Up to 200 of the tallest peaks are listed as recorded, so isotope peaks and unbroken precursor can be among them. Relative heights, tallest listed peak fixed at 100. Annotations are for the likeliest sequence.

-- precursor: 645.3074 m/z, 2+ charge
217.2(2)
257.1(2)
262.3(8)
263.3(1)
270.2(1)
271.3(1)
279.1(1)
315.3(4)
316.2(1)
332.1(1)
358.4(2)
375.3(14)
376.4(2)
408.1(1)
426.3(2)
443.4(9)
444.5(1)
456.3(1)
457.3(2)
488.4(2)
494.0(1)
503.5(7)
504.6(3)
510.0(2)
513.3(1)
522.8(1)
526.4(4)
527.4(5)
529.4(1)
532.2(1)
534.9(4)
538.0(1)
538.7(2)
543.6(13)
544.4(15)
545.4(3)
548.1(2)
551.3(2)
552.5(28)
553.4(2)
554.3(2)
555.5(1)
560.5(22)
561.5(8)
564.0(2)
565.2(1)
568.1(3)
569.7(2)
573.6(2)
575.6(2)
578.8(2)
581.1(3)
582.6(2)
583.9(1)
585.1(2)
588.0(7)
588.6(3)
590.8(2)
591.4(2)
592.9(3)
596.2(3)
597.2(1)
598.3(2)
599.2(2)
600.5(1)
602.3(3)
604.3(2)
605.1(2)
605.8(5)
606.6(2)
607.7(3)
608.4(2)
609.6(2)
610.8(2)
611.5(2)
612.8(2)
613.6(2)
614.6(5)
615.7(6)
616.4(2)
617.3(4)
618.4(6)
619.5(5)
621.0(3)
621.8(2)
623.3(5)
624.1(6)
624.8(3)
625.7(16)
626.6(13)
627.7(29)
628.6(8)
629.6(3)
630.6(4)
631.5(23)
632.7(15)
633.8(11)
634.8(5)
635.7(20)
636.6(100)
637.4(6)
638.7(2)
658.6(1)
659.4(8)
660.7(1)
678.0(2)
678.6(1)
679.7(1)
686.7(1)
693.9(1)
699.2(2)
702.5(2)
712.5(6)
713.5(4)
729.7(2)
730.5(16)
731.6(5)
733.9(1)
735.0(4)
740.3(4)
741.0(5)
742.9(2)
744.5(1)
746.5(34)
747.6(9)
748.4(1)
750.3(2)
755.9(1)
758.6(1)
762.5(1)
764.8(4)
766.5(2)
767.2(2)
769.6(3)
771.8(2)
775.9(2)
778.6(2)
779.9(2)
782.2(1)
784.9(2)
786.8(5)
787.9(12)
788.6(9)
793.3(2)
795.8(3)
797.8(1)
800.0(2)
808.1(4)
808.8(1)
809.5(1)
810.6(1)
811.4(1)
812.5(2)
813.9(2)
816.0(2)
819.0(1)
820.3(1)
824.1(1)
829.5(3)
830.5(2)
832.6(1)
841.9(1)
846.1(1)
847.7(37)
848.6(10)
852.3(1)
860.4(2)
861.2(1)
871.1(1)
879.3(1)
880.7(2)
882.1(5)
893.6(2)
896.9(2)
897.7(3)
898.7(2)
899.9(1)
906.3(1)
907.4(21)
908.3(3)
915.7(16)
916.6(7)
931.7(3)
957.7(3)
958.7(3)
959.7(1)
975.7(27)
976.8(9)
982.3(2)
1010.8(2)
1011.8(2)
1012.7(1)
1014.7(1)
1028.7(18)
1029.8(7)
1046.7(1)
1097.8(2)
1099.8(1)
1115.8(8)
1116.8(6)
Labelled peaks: 262.3 is y2, 375.3 is y3, 503.5 is y4, 560.5 is y5, 631.5 is y6, 746.5 is y7, 847.7 is y8, 975.7 is y9, 552.5 is y10++, 315.3 is b3, 443.4 is b4, 544.4 is b5, 659.4 is b6, 730.5 is b7, 915.7 is b9, 1028.7 is b10, 1115.8 is b11, 613.6 is y6-H2O, 957.7 is y9-H2O, 426.3 is b4-NH3, 526.4 is b5-H2O, 527.4 is b5-NH3, 712.5 is b7-H2O, 543.6 is y10-H2O++ or y5-NH3, 636.6 is precursor-H2O++, 376.4 is y3 13C, 444.5 is b4 13C, 504.6 is y4 13C, 545.4 is b5 13C, 561.5 is y5 13C, 731.6 is b7 13C, 747.6 is y7 13C, 848.6 is y8 13C, 916.6 is b9 13C, 976.8 is y9 13C, 1029.8 is b10 13C, 1116.8 is b11 13C
What it could be:
1) DAQQTDAGQLSR [very high, 99%]
Mods: none | Calculated mass: 1288.6008 Da | Bonds covered: 10 of 11 | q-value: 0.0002

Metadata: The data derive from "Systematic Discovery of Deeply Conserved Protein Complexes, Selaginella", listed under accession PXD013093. This sample is of Selaginella moellendorffii origin. Recorded for this sample: run type: fraction series; material: green tissue; extract: native protein extract, size exclusion chromatography; fraction: SEC fraction 23. Protease: trypsin. Instrument = Orbitrap Fusion Lumos. Fragment masses are of low resolution, good to about 0.5 m/z.